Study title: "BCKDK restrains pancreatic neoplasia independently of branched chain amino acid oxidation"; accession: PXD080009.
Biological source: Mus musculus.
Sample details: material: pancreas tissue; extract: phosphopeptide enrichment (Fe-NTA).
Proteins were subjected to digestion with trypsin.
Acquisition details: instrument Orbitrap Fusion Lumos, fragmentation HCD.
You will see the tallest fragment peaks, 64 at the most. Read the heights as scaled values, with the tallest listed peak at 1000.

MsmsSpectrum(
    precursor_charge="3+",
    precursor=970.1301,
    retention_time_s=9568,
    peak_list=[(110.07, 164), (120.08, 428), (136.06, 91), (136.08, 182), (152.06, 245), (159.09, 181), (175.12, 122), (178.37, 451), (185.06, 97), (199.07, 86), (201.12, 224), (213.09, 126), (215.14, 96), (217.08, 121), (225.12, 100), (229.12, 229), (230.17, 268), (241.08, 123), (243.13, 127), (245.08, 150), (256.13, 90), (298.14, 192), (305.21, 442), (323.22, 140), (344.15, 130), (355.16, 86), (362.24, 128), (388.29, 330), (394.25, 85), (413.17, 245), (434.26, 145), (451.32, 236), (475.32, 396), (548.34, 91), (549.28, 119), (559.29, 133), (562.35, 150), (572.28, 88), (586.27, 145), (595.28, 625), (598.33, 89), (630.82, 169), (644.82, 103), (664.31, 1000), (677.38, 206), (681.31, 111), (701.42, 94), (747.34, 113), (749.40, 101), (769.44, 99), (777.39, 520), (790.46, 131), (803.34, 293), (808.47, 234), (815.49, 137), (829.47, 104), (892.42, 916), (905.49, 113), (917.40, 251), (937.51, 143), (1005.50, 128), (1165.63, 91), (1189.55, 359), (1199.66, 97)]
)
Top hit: (+304.21)-EDDIDLS(+79.97)DVELDDLEK(+304.21)DEL
How sure: 0.99
Next best: none in contention
Modified residues: a TMTpro tag on the N-terminus, phosphorylation on S7 and a TMTpro tag on K16
Intensity explained: 36%
Cleavages seen: 9 of 18
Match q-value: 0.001
Organism: Mus musculus
Order not fixed by the main ion series: S7-D12, D13-L14, K16-L19
What each peak is: y2-H2O = 243.13 | intact tag = 305.21 | DDI internal = 344.15 | b1 = 434.26 | b2 = 549.28 | b3 = 664.31 | EK(+304.21)D internal = 677.38 | a4 = 749.40 | b4 = 777.39 | y4-H2O = 790.46 | y4 = 808.47 | b5 = 892.42 | y5 = 937.51 | b6 = 1005.50 | y7 = 1165.63 | b8-H3PO4 = 1189.55